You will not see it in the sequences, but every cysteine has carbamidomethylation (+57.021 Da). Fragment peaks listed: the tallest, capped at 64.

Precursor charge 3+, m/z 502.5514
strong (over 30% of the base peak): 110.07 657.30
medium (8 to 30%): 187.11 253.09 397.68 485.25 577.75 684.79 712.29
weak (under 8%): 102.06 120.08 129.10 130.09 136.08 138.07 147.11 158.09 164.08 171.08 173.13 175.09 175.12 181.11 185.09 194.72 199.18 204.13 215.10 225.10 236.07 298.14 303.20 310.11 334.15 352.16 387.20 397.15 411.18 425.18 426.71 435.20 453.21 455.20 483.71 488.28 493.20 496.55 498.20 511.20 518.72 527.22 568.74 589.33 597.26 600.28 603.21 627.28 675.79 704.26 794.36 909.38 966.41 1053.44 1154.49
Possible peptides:
1. HDVTSGDHGDYFR 99%
Modified residues: none | Calculated monoisotopic mass: 1504.6331 Da | Mass error: -0.5 ppm | Backbone bonds with an ion: 11 of 12 | Protein's organism: Homo sapiens | Observed mass: 1504.632 Da | Residues the ladder does not order: Y11-F12
Assignments: 110.07 Imm-H, 120.08 Imm-F, 136.08 Imm-Y, 158.09 y1-NH3, 175.12 y1, 187.11 int(DV-CO), 215.10 int(DV), 225.10 a2, 253.09 b2, 310.11 int(GDH), 334.15 b3-H2O, 352.16 b3, 397.68 y6^2+, 425.18 b8^2+, 435.20 b4-H2O, 453.21 b4, 455.20 y7^2+, 483.71 y8^2+, 485.25 y3, 496.55 parent-H2O^3+, 511.20 b10^2+, 527.22 y9^2+, 568.74 y10-H2O^2+, 577.75 y10^2+, 597.26 b6, 600.28 y4, 627.28 y11^2+, 657.30 y5, 675.79 y12-H2O^2+, 684.79 y12^2+, 712.29 b7, 794.36 y6, 909.38 y7, 966.41 y8, 1053.44 y9, 1154.49 y10

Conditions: Organism(s): Homo sapiens. Sample details: extract: depleted plasma, basic reversed-phase peptide fraction; fraction: 4. Fragmentation type: HCD.